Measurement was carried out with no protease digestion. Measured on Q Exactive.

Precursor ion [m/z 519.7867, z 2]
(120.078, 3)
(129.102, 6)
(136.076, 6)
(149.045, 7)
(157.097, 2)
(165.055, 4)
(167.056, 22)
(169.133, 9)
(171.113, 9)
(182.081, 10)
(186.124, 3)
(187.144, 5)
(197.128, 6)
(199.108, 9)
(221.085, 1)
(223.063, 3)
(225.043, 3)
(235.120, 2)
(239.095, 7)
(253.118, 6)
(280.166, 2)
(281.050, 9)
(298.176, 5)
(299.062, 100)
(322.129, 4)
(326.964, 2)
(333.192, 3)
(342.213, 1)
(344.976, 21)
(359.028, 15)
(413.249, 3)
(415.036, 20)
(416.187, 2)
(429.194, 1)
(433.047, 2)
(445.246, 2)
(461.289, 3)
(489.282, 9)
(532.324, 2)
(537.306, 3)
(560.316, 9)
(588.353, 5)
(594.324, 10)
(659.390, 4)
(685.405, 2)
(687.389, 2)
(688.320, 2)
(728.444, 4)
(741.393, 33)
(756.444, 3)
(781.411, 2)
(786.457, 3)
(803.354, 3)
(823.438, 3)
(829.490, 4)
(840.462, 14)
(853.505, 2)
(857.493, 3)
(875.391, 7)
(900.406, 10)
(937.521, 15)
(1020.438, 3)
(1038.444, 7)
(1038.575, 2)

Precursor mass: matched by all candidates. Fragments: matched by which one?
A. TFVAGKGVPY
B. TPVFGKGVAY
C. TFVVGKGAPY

Choice B (TPVFGKGVAY).

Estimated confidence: confident
Interpreted peaks: y1 at 182.081 | y2 at 253.118 | y5 at 537.306 | y6 at 594.324 | y7 at 741.393 | y8 at 840.462 | y9 at 937.521 | b2 at 199.108 | b3 at 298.176 | b4 at 445.246 | b7 at 687.389 | b8 at 786.457 | b9 at 857.493 | y8-NH3 at 823.438 | b3-H2O at 280.166 | a2 at 171.113 | a7 at 659.390 | a9 at 829.490 | internal FGK at 333.192 | internal GKGV at 342.213 | imm(Y) at 136.076